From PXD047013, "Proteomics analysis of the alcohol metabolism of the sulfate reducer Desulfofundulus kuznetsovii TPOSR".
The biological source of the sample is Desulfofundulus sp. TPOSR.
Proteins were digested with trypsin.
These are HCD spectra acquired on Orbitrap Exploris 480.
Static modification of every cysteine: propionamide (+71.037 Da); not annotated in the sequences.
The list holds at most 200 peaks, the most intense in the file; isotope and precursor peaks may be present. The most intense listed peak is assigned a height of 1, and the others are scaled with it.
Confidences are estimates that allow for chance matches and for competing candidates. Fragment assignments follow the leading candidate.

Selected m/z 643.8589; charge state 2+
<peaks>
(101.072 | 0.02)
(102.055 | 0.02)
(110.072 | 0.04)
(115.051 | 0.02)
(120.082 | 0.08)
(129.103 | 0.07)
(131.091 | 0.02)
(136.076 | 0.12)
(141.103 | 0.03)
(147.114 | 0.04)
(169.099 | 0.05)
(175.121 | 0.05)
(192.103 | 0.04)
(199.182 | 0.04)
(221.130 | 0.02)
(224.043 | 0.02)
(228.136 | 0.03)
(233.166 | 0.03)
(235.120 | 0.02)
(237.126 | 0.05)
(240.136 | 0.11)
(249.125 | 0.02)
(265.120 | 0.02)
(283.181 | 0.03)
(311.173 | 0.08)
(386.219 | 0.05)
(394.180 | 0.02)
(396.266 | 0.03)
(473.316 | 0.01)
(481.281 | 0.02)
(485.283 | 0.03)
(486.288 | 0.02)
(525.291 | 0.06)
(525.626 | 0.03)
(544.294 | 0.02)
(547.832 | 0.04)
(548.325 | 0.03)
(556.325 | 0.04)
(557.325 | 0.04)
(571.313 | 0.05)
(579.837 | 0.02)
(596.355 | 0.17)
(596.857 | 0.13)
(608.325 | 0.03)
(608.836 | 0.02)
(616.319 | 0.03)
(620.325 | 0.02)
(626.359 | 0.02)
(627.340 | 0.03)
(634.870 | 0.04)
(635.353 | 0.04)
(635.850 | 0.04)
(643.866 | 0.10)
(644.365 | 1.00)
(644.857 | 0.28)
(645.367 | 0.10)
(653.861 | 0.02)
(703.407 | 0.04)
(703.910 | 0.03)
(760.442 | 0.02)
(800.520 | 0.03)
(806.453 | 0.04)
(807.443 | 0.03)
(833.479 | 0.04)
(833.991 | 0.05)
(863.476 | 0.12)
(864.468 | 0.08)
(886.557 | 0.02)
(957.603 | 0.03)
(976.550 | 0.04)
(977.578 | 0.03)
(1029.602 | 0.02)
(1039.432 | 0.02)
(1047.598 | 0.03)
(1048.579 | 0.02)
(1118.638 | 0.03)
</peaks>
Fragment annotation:
147.114	y1+ +K
806.453	y7+
863.476	y8+ +G
976.550	y9+ +I
1047.598	y10+ +A
1118.638	y11+ +A
169.099	b2+ +AP
240.136	b3+ +A
311.173	b4+ +A
481.281	b6+ +IG
129.103	y1-H2O+
1029.602	y10-H2O+
141.103	a2+
283.181	a4+
634.870	precursor-H2O++
635.353	precursor-NH3++
643.866	precursor++
101.072	imm Q
136.076	imm Y
635.850	precursor-NH3++ iso1
Rank 1: APAAIGPYSQAIK
Confidence: 90%
Formula: C59H95N15O17
Mass error: +0.2 ppm
Bond coverage: 6 of 12
Source protein: Endoribonuclease L-PSP (SAMN02745219_03431, A0A1M6MGH8)
Position in protein: 11-23